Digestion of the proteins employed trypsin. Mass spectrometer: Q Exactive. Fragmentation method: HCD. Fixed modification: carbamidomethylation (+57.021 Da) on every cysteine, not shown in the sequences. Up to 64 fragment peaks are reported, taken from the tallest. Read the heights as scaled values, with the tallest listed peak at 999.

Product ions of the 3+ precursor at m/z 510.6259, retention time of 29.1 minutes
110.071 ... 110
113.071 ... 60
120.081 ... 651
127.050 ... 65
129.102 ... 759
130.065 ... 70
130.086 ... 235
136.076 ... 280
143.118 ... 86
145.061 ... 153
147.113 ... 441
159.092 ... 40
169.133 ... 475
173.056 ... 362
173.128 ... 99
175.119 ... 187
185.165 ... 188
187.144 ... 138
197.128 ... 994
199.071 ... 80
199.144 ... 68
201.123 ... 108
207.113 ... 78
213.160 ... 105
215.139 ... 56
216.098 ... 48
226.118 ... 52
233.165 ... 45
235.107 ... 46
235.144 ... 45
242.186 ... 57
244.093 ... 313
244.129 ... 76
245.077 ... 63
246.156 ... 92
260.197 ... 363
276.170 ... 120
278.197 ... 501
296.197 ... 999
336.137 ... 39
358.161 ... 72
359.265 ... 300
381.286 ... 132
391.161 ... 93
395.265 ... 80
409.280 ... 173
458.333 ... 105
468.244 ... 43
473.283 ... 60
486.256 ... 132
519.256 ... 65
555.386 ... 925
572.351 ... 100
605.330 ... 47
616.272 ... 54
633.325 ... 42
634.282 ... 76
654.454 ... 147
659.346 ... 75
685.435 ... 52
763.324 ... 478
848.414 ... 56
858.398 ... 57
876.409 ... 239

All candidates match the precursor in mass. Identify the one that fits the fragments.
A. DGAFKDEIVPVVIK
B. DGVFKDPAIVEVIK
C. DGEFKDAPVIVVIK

The answer is A, DGAFKDEIVPVVIK. Count the b and y ions that match: 14 for A, 4 for B and 6 for C.

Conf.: very high
Assignments: immonium F at 120.08, y1-H2O at 129.10, y1-NH3 at 130.09, a2 at 145.06, y1 at 147.11, VP-CO internal at 169.13, b2 at 173.06, IV-CO internal at 185.17, VP internal at 197.13, VV internal at 199.14, IV internal at 213.16, a3 at 216.10, y2-H2O at 242.19, b3 at 244.09, KD internal at 244.13, DE internal at 245.08, y2 at 260.20, FK internal at 276.17, y5 2+ at 278.20, VPV internal at 296.20, DEI internal at 358.16, y3 at 359.27, b4 at 391.16, VPVV internal at 395.27, IVPV internal at 409.28, y4 at 458.33, KDEI internal at 486.26, b5 at 519.26, y5 at 555.39, b6-H2O at 616.27, b6 at 634.28, y6 at 654.45, b7 at 763.32, a8 at 848.41, b8-H2O at 858.40, b8 at 876.41